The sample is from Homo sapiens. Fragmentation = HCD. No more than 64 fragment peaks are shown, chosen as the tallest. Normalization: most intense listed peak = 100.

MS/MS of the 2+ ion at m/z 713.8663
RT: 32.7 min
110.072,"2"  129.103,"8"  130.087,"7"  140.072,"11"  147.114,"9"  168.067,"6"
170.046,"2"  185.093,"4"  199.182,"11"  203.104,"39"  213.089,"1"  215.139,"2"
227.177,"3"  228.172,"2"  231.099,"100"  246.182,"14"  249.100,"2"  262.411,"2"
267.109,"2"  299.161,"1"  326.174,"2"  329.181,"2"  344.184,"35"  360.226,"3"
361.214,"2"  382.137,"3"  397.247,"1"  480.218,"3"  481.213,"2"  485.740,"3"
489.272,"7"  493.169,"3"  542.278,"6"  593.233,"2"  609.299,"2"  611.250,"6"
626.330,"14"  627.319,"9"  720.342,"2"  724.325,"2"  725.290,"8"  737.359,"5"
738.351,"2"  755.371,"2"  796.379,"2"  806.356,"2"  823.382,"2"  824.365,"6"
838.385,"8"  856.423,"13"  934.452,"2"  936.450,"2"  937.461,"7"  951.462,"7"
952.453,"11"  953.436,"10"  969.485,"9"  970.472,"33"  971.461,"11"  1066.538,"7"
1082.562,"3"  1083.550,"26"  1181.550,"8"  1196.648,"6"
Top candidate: TEIINTQ[+0.9840]HENVK
P(correct): 80%
Close rivals: TEIINTQHEN[+0.9840]VK, 15%
Same sequence; the site is what is uncertain.
Source protein: Glycerol-3-phosphate dehydrogenase [NAD(+)], cytoplasmic (GPD1, P21695)
Ion assignments under the best match: 147.114 y1, 246.182 y2, 360.226 y3, 489.272 y4, 626.330 y5, 755.371 y6, 856.423 y7, 970.472 y8, 485.740 y8++, 1083.550 y9, 542.278 y9++, 1196.648 y10, 231.099 b2, 344.184 b3, 1181.550 b10, 129.103 y1-H2O, 130.087 y1-NH3, 228.172 y2-H2O, 609.299 y5-NH3, 737.359 y6-H2O, 738.351 y6-NH3, 952.453 y8-H2O, 953.436 y8-NH3, 213.089 b2-H2O, 326.174 b3-H2O, 203.104 a2, 199.182 internal II-CO, 227.177 internal II, 267.109 internal Q[+0.9840]H, 329.181 internal INT, 110.072 imm(H)